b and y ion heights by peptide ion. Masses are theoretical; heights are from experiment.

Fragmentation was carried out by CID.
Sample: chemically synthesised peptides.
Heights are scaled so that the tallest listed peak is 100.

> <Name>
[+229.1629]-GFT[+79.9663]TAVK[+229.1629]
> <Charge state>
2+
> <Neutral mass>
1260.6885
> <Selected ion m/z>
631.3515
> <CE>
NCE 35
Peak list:
m_z=886.427 RelativeIntensity=16 ann=b6
m_z=828.443 RelativeIntensity=2 ann=y5
m_z=787.359 RelativeIntensity=9 ann=b5
m_z=716.322 RelativeIntensity=4 ann=b4
m_z=647.429 RelativeIntensity=100 ann=y4
m_z=615.274 RelativeIntensity=11 ann=b3
m_z=546.381 RelativeIntensity=20 ann=y3
m_z=475.344 RelativeIntensity=23 ann=y2
m_z=434.260 RelativeIntensity=11 ann=b2
m_z=376.276 RelativeIntensity=36 ann=y1
m_z=287.192 RelativeIntensity=4 ann=b1

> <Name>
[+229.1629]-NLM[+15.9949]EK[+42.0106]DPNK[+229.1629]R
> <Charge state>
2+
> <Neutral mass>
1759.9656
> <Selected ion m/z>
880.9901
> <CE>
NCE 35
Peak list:
m_z=1586.861 RelativeIntensity=2 ann=b9
m_z=1157.648 RelativeIntensity=2 ann=y7
m_z=1028.605 RelativeIntensity=4 ann=y6
m_z=1018.508 RelativeIntensity=54 ann=b6
m_z=903.481 RelativeIntensity=2 ann=b5
m_z=858.500 RelativeIntensity=5 ann=y5
m_z=793.934 RelativeIntensity=2 ann=b9^2
m_z=743.473 RelativeIntensity=100 ann=y4
m_z=733.375 RelativeIntensity=4 ann=b4
m_z=709.387 RelativeIntensity=3 ann=y9^2
m_z=604.333 RelativeIntensity=2 ann=b3
m_z=532.377 RelativeIntensity=1 ann=y2
m_z=457.297 RelativeIntensity=3 ann=b2
m_z=429.753 RelativeIntensity=1 ann=y5^2
m_z=344.213 RelativeIntensity=2 ann=b1

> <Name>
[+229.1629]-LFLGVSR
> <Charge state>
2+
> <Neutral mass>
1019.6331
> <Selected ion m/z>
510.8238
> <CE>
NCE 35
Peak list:
m_z=846.529 RelativeIntensity=58 ann=b6
m_z=759.497 RelativeIntensity=100 ann=b5
m_z=678.393 RelativeIntensity=99 ann=y6
m_z=660.428 RelativeIntensity=82 ann=b4
m_z=603.407 RelativeIntensity=35 ann=b3
m_z=531.325 RelativeIntensity=42 ann=y5
m_z=490.323 RelativeIntensity=45 ann=b2
m_z=418.241 RelativeIntensity=23 ann=y4
m_z=361.219 RelativeIntensity=3 ann=y3
m_z=343.254 RelativeIntensity=45 ann=b1
m_z=339.700 RelativeIntensity=1 ann=y6^2
m_z=262.151 RelativeIntensity=4 ann=y2
m_z=209.624 RelativeIntensity=2 ann=y4^2
m_z=175.119 RelativeIntensity=33 ann=y1

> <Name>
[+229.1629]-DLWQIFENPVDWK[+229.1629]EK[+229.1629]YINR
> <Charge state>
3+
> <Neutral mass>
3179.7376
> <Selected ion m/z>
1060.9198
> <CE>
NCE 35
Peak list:
m_z=1709.974 RelativeIntensity=2 ann=y9
m_z=1594.947 RelativeIntensity=6 ann=y8
m_z=1586.805 RelativeIntensity=20 ann=b11
m_z=1503.820 RelativeIntensity=8 ann=b18^2
m_z=1471.778 RelativeIntensity=2 ann=b10
m_z=1446.799 RelativeIntensity=3 ann=b17^2
m_z=1418.781 RelativeIntensity=13 ann=y18^2
m_z=1408.868 RelativeIntensity=2 ann=y7
m_z=1390.257 RelativeIntensity=2 ann=b16^2
m_z=1362.239 RelativeIntensity=7 ann=y17^2
m_z=1308.725 RelativeIntensity=4 ann=b15^2
m_z=1275.657 RelativeIntensity=14 ann=b8
m_z=1269.199 RelativeIntensity=9 ann=y16^2
m_z=1205.170 RelativeIntensity=13 ann=y15^2
m_z=1161.614 RelativeIntensity=13 ann=b7
m_z=1148.628 RelativeIntensity=16 ann=y14^2
m_z=1130.096 RelativeIntensity=3 ann=b14^2
m_z=1075.094 RelativeIntensity=2 ann=y13^2
m_z=1065.575 RelativeIntensity=1 ann=b13^2
m_z=1032.572 RelativeIntensity=9 ann=b6
m_z=1010.573 RelativeIntensity=23 ann=y12^2
m_z=953.551 RelativeIntensity=17 ann=y11^2
m_z=922.567 RelativeIntensity=8 ann=y5
m_z=885.503 RelativeIntensity=16 ann=b5
m_z=855.491 RelativeIntensity=6 ann=y9^2
m_z=797.977 RelativeIntensity=100 ann=y8^2
m_z=772.419 RelativeIntensity=17 ann=b4
m_z=704.937 RelativeIntensity=2 ann=y7^2
m_z=644.361 RelativeIntensity=7 ann=b3
m_z=565.309 RelativeIntensity=2 ann=y4
m_z=461.787 RelativeIntensity=2 ann=y5^2
m_z=458.281 RelativeIntensity=7 ann=b2
m_z=345.197 RelativeIntensity=7 ann=b1

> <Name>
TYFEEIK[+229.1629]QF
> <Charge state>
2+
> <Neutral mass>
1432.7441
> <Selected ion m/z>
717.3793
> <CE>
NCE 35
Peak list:
m_z=1169.640 RelativeIntensity=6 ann=y7
m_z=1140.614 RelativeIntensity=30 ann=b7
m_z=1022.572 RelativeIntensity=8 ann=y6
m_z=893.529 RelativeIntensity=10 ann=y5
m_z=783.356 RelativeIntensity=17 ann=b6
m_z=764.487 RelativeIntensity=13 ann=y4
m_z=670.272 RelativeIntensity=9 ann=b5
m_z=666.855 RelativeIntensity=1 ann=y8^2
m_z=651.403 RelativeIntensity=39 ann=y3
m_z=634.840 RelativeIntensity=100 ann=b8^2
m_z=585.324 RelativeIntensity=17 ann=y7^2
m_z=570.811 RelativeIntensity=16 ann=b7^2
m_z=541.229 RelativeIntensity=5 ann=b4
m_z=412.187 RelativeIntensity=4 ann=b3
m_z=294.145 RelativeIntensity=8 ann=y2
m_z=265.118 RelativeIntensity=5 ann=b2

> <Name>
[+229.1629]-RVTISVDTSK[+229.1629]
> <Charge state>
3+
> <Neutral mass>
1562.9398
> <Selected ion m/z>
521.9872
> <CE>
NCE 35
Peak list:
m_z=1000.599 RelativeIntensity=2 ann=b7
m_z=885.572 RelativeIntensity=3 ann=b6
m_z=865.483 RelativeIntensity=2 ann=y6
m_z=786.503 RelativeIntensity=5 ann=b5
m_z=778.451 RelativeIntensity=3 ann=y5
m_z=699.471 RelativeIntensity=2 ann=b4
m_z=679.382 RelativeIntensity=17 ann=y4
m_z=594.843 RelativeIntensity=5 ann=b9^2
m_z=586.387 RelativeIntensity=4 ann=b3
m_z=564.355 RelativeIntensity=51 ann=y3
m_z=551.327 RelativeIntensity=6 ann=b8^2
m_z=500.803 RelativeIntensity=100 ann=b7^2
m_z=489.787 RelativeIntensity=9 ann=y7^2
m_z=485.340 RelativeIntensity=2 ann=b2
m_z=463.308 RelativeIntensity=17 ann=y2
m_z=443.290 RelativeIntensity=15 ann=b6^2
m_z=433.245 RelativeIntensity=2 ann=y6^2
m_z=393.755 RelativeIntensity=6 ann=b5^2
m_z=386.271 RelativeIntensity=2 ann=b1
m_z=376.276 RelativeIntensity=16 ann=y1
m_z=350.239 RelativeIntensity=1 ann=b4^2
m_z=293.697 RelativeIntensity=2 ann=b3^2
m_z=193.639 RelativeIntensity=1 ann=b1^2

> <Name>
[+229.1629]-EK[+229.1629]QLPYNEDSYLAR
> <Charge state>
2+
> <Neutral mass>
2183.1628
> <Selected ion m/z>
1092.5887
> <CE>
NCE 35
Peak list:
m_z=1939.021 RelativeIntensity=5 ann=b12
m_z=1825.965 RelativeIntensity=9 ann=y13
m_z=1662.874 RelativeIntensity=1 ann=b10
m_z=1575.842 RelativeIntensity=100 ann=b9
m_z=1468.707 RelativeIntensity=7 ann=y12
m_z=1460.815 RelativeIntensity=15 ann=b8
m_z=1340.648 RelativeIntensity=17 ann=y11
m_z=1331.772 RelativeIntensity=6 ann=b7
m_z=1227.564 RelativeIntensity=71 ann=y10
m_z=1217.729 RelativeIntensity=9 ann=b6
m_z=1130.511 RelativeIntensity=4 ann=y9
m_z=1054.666 RelativeIntensity=3 ann=b5
m_z=1005.533 RelativeIntensity=16 ann=b13^2
m_z=970.014 RelativeIntensity=16 ann=b12^2
m_z=967.448 RelativeIntensity=6 ann=y8
m_z=957.613 RelativeIntensity=54 ann=b4
m_z=913.486 RelativeIntensity=60 ann=y13^2
m_z=853.405 RelativeIntensity=3 ann=y7
m_z=844.529 RelativeIntensity=35 ann=b3
m_z=831.941 RelativeIntensity=9 ann=b10^2
m_z=788.425 RelativeIntensity=13 ann=b9^2
m_z=734.857 RelativeIntensity=1 ann=y12^2
m_z=730.911 RelativeIntensity=4 ann=b8^2
m_z=724.362 RelativeIntensity=12 ann=y6
m_z=716.471 RelativeIntensity=13 ann=b2
m_z=666.390 RelativeIntensity=3 ann=b7^2
m_z=609.336 RelativeIntensity=87 ann=y5
m_z=522.303 RelativeIntensity=2 ann=y4
m_z=359.240 RelativeIntensity=3 ann=y3

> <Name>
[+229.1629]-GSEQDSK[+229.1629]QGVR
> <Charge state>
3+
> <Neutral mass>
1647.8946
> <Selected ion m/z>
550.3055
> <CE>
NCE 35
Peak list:
m_z=903.557 RelativeIntensity=2 ann=y6
m_z=816.525 RelativeIntensity=1 ann=y5
m_z=746.352 RelativeIntensity=100 ann=b5
m_z=737.899 RelativeIntensity=23 ann=b10^2
m_z=688.365 RelativeIntensity=20 ann=b9^2
m_z=681.862 RelativeIntensity=2 ann=y10^2
m_z=659.854 RelativeIntensity=8 ann=b8^2
m_z=638.346 RelativeIntensity=2 ann=y9^2
m_z=631.325 RelativeIntensity=3 ann=b4
m_z=595.825 RelativeIntensity=6 ann=b7^2
m_z=573.825 RelativeIntensity=12 ann=y8^2
m_z=509.796 RelativeIntensity=3 ann=y7^2
m_z=503.266 RelativeIntensity=11 ann=b3
m_z=459.267 RelativeIntensity=7 ann=y4
m_z=452.282 RelativeIntensity=71 ann=y6^2
m_z=408.766 RelativeIntensity=1 ann=y5^2
m_z=374.224 RelativeIntensity=2 ann=b2
m_z=331.209 RelativeIntensity=2 ann=y3
m_z=287.192 RelativeIntensity=2 ann=b1
m_z=274.187 RelativeIntensity=1 ann=y2
m_z=230.137 RelativeIntensity=4 ann=y4^2
m_z=175.119 RelativeIntensity=5 ann=y1